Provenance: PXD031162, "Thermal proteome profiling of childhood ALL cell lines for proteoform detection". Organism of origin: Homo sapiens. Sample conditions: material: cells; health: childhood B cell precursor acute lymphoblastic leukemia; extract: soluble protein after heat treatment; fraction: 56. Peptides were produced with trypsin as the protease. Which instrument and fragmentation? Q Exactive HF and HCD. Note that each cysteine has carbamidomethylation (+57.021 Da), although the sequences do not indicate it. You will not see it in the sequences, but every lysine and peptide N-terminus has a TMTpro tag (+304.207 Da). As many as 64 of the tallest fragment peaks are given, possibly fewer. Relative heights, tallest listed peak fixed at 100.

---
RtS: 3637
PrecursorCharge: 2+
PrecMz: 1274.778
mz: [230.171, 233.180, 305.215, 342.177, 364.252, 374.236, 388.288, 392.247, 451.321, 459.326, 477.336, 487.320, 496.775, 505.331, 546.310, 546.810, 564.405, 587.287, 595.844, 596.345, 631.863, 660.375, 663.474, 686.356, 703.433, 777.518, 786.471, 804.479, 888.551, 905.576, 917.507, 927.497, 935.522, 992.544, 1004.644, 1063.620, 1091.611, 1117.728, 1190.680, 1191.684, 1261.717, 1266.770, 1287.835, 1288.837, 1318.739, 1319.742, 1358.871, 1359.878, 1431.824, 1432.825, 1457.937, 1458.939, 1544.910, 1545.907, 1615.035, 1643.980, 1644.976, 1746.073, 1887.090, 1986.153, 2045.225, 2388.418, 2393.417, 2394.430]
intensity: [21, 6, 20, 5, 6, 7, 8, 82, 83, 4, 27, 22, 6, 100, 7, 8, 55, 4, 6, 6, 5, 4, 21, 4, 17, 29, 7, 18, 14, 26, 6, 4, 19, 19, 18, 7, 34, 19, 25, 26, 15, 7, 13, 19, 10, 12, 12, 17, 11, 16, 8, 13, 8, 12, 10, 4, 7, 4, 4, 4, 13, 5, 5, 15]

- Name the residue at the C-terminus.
  Residue: lysine (K).

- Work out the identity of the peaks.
  451.32  y1
564.41  y2
663.47  y3
777.52  y4
905.58  y5
1004.64  y6
1117.73  y7
1287.84  y9
1358.87  y10
1457.94  y11
392.25  b1
505.33  b2
703.43  b4
804.48  b5
935.52  b6
992.54  b7
1091.61  b8
1190.68  b9
1261.72  b10
1318.74  b11
1431.82  b12
1544.91  b13
1643.98  b14
888.55  y5-NH3
487.32  b2-H2O
786.47  b5-H2O
917.51  b6-H2O
364.25  a1
477.34  a2
1063.62  a8
342.18  int VQN
587.29  int PTTMGV
305.22  whole tag
1191.68  b9+i
1288.84  y9+i
1319.74  b11+i
1359.88  y10+i
1432.83  b12+i
1458.94  y11+i
1545.91  b13+i
1644.98  b14+i

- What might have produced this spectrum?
  1. SLPTTMGVVAGILVQNVLK - 0.99

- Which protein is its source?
  Ubiquitin-like modifier-activating enzyme 5 (UBA5, Q9GZZ9), residues 253 to 271.